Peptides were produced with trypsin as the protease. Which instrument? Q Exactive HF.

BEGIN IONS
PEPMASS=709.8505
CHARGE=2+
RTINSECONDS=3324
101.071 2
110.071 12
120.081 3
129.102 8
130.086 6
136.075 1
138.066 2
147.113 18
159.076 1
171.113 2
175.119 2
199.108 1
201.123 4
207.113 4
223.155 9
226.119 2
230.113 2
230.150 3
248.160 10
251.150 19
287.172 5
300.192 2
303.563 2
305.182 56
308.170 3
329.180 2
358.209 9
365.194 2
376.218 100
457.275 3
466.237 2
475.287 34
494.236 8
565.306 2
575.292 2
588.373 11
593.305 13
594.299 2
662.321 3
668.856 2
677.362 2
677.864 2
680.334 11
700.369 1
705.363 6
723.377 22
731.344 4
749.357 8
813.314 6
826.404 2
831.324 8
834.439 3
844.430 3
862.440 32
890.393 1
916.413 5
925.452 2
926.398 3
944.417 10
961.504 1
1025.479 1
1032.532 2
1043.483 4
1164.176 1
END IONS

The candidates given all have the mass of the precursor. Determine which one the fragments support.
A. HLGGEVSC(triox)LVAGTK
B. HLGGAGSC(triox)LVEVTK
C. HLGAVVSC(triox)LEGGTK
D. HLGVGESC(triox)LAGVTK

A, i.e. HLGGEVSC(triox)LVAGTK. Totals of matched b and y ions: 17 for A, 5 for B, 5 for C and 11 for D.

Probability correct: 90%
Assigned peaks:
y4	376.22
y3	305.18
y5	475.29
b2	251.15
y1	147.11
b6	593.31
immonium H	110.07
y6	588.37
b7	680.33
b9	944.42
y2	248.16
y4-H2O	358.21
a2	223.16
b8	831.32
y1-H2O	129.10
b5	494.24
b8-H2O	813.31
y1-NH3	130.09
y3-H2O	287.17
a9	916.41
b10	1043.48
b9-H2O	926.40
b7-H2O	662.32
b3	308.17
y5-H2O	457.28
y2-H2O	230.15
b4	365.19
a6	565.31
int LG	171.11
int AGT	230.11
int VAGT	329.18
y9	925.45
b6-H2O	575.29
y8	826.40
b10-H2O	1025.48
int GT	159.08